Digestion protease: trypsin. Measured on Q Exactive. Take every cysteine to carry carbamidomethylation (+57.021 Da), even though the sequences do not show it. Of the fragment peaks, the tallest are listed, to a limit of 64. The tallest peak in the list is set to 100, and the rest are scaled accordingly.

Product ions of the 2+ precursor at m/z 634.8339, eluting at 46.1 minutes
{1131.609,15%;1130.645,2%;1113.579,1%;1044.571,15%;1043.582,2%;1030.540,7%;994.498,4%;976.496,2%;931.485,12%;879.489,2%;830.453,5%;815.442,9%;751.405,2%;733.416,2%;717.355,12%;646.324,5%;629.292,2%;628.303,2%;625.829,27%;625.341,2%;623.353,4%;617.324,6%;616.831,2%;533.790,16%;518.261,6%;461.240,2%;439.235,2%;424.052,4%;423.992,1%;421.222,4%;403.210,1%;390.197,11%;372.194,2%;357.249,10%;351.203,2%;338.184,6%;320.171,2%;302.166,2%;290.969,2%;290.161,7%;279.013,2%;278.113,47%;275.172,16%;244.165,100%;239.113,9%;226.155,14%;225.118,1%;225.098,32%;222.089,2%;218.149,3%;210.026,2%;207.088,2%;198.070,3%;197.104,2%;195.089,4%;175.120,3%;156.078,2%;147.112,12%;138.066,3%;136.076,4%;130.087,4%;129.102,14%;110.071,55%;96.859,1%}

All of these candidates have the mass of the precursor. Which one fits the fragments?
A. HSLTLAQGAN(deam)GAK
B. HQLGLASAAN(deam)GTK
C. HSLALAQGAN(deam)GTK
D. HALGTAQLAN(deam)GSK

Answer: A
b and y ion matches: 18 for A, 2 for B, 6 for C and 3 for D.

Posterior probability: 99%
Labelled peaks: 110.071 Imm-H | 129.102 y1-H2O | 130.087 y1-NH3 | 147.112 y1 | 197.104 a2 | 207.088 b2-H2O | 218.149 y2 | 225.098 b2 | 275.172 y3 | 320.171 b3-H2O | 338.184 b3 | 390.197 y4 | 421.222 b4-H2O | 439.235 b4 | 461.240 y5 | 518.261 y6 | 623.353 b6 | 625.829 p-H2O++ | 629.292 y7-NH3 | 646.324 y7 | 717.355 y8 | 751.405 b7 | 830.453 y9 | 931.485 y10 | 976.496 b10-H2O | 994.498 b10 | 1044.571 y11 | 1113.579 y12-H2O | 1131.609 y12